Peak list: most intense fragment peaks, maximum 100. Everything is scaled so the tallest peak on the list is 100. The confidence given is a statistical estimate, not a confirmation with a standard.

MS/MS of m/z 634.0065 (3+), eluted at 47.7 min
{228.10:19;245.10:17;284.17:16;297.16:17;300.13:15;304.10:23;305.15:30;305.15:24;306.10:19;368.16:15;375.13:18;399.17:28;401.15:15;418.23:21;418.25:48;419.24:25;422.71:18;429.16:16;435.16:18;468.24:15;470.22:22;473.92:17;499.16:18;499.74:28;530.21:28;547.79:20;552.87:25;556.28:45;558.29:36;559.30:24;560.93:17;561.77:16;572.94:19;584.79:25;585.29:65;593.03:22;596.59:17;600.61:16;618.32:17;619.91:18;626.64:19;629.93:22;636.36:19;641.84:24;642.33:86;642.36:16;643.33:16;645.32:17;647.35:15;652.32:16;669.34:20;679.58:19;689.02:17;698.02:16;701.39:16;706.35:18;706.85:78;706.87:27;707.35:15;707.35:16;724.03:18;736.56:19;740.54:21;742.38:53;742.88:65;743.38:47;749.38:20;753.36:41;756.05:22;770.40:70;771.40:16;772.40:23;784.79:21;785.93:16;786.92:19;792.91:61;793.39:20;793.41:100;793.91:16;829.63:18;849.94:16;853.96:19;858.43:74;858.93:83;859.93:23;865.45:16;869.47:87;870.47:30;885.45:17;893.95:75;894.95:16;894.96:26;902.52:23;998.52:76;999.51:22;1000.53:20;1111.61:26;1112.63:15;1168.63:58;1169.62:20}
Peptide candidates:
#1 LAMTAMLGLEVQSHITGK (confidence 50%)
#2 LAMTAMLGLEVQSHLTGK (confidence 50%)
Annotation (top candidate): [(305.15, "y3"), (418.25, "y4"), (642.33, "y6"), (770.40, "y7"), (869.47, "y8"), (998.52, "y9"), (499.74, "y9 2+"), (1111.61, "y10"), (556.28, "y10 2+"), (1168.63, "y11"), (585.29, "y11 2+"), (706.85, "y13 2+"), (742.88, "y14 2+"), (793.41, "y15 2+"), (858.93, "y16 2+"), (893.95, "y17 2+"), (902.52, "b9"), (629.93, "b12 2+"), (399.17, "b4-H2O"), (470.22, "b5-H2O"), (870.47, "y8 13C"), (999.51, "y9 13C"), (1112.63, "y10 13C"), (1169.62, "y11 13C")]

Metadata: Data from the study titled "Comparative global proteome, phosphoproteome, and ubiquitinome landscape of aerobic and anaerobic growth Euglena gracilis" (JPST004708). Sampled organism(s): Euglena gracilis. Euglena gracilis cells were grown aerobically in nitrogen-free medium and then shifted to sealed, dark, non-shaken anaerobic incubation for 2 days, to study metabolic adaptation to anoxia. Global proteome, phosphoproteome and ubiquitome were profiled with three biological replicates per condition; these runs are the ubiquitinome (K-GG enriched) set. Experimental condition: strain: NIES-48; material: cells; treatment: anaerobic (sealed, dark, no shaking, 2 days); medium: nitrogen-free modified Cramer-Myers medium pH 3.5; extract: K-epsilon-GG ubiquitin remnant peptide enrichment; method: timsTOF HT, 60 min gradient, DDA. The protein sample was treated with trypsin for digestion. Low-resolution MS/MS; allow 0.5 m/z on fragment masses.